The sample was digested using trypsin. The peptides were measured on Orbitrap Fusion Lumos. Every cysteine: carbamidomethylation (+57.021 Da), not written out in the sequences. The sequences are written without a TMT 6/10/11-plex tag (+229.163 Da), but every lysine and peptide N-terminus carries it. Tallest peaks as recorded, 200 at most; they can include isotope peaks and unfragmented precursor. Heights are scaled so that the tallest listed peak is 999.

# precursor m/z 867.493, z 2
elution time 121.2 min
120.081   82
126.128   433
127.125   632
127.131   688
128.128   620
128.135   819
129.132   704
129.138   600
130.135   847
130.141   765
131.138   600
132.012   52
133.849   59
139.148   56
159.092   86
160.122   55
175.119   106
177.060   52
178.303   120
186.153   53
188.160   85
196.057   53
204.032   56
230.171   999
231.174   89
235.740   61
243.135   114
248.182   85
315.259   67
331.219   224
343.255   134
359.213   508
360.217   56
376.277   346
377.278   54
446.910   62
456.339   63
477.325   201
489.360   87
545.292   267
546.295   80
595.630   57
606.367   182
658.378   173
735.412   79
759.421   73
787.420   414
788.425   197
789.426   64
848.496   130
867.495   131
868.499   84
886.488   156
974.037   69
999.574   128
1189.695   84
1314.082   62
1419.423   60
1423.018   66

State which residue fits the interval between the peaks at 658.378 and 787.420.
Observed difference: 129.042. Matching residue: glutamate (E). Residue mass: 129.043.

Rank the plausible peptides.
  EWLEVLEETK (99%)

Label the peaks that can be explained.
| m/z | ion |
|---|---|
| 376.277 | y1 |
| 477.325 | y2 |
| 606.367 | y3 |
| 735.412 | y4 |
| 848.496 | y5 |
| 1189.695 | y8 |
| 359.213 | b1 |
| 545.292 | b2 |
| 658.378 | b3 |
| 787.420 | b4 |
| 886.488 | b5 |
| 999.574 | b6 |
| 331.219 | a1 |
| 759.421 | a4 |
| 867.495 | precursor^2+ |
| 243.135 | internal-LE |
| 159.092 | imm. W |
| 230.171 | tag ion |
| 126.128 | reporter |
| 127.125 | reporter |
| 127.131 | reporter |
| 128.128 | reporter |
| 128.135 | reporter |
| 129.132 | reporter |
| 129.138 | reporter |
| 130.135 | reporter |
| 130.141 | reporter |
| 131.138 | reporter |
| 231.174 | tag ion iso1 |
| 360.217 | b1 iso1 |
| 377.278 | y1 iso1 |
| 546.295 | b2 iso1 |
| 788.425 | b4 iso1 |
| 789.426 | b4 iso2 |

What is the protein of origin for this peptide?
Exocyst complex component 8 (Exoc8, Q6PGF7), residues 263 to 272.